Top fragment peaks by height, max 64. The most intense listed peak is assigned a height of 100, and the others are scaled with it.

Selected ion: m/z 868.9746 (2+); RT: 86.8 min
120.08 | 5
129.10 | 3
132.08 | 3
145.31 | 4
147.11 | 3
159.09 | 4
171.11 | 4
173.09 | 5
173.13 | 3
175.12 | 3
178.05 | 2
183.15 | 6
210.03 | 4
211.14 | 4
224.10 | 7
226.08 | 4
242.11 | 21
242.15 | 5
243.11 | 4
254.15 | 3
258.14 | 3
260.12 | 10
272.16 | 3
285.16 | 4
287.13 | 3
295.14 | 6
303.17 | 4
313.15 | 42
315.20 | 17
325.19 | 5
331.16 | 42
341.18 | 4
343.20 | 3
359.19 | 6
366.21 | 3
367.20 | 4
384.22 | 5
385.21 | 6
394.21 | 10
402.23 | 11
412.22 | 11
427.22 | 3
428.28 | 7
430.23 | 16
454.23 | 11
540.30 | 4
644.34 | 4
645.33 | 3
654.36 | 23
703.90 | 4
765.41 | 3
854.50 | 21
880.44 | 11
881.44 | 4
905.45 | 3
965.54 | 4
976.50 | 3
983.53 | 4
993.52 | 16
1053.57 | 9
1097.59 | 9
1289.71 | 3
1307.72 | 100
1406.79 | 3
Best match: ASTAVPLNEPLTDIPAK
Confidence: 99%
Mods: none; Monoisotopic mass: 1735.9356 Da; Matched intensity: 72%; Backbone bonds with an ion: 9 of 16; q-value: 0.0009; Precursor neutral mass: 1735.935 Da
Fragment assignments:
120.08 | 5 <?>
129.10 | 3 <y1-H2O>
132.08 | 3 <?>
145.31 | 4 <?>
147.11 | 3 <y1>
159.09 | 4 <?>
171.11 | 4 <int. AV>
173.09 | 5 <int. TA>
173.13 | 3 <?>
175.12 | 3 <?>
178.05 | 2 <?>
183.15 | 6 <int. PL-CO>
210.03 | 4 <?>
211.14 | 4 <int. PL>
224.10 | 7 <?>
226.08 | 4 <?>
242.11 | 21 <b3-H2O>
242.15 | 5 <?>
243.11 | 4 <?>
254.15 | 3 <int. TAV-H2O>
258.14 | 3 <?>
260.12 | 10 <b3>
272.16 | 3 <int. TAV>
285.16 | 4 <?>
287.13 | 3 <?>
295.14 | 6 <?>
303.17 | 4 <a4>
313.15 | 42 <b4-H2O>
315.20 | 17 <y3>
325.19 | 5 <int. PLN>
331.16 | 42 <b4>
341.18 | 4 <?>
343.20 | 3 <?>
359.19 | 6 <int. STAV>
366.21 | 3 <?>
367.20 | 4 <?>
384.22 | 5 <?>
385.21 | 6 <?>
394.21 | 10 <?>
402.23 | 11 <a5>
412.22 | 11 <b5-H2O>
427.22 | 3 <int. PLTD>
428.28 | 7 <y4>
430.23 | 16 <b5>
454.23 | 11 <int. PLNE>
540.30 | 4 <int. PLTDI>
644.34 | 4 <?>
645.33 | 3 <?>
654.36 | 23 <y12(2+)>
703.90 | 4 <y13(2+)>
765.41 | 3 <?>
854.50 | 21 <y8>
880.44 | 11 <?>
881.44 | 4 <?>
905.45 | 3 <?>
965.54 | 4 <y9-H2O>
976.50 | 3 <?>
983.53 | 4 <y9>
993.52 | 16 <?>
1053.57 | 9 <?>
1097.59 | 9 <y10>
1289.71 | 3 <y12-H2O>
1307.72 | 100 <y12>
1406.79 | 3 <y13>

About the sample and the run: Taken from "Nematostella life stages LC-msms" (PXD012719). The specimen is from Nematostella vectensis. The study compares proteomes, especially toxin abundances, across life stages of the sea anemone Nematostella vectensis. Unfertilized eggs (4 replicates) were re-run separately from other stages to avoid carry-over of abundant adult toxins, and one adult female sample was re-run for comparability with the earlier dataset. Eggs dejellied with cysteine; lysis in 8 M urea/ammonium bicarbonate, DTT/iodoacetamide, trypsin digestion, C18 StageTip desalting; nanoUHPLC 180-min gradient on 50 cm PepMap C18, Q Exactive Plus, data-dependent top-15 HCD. The proteins were cleaved with trypsin. Fragmentation was done with HCD.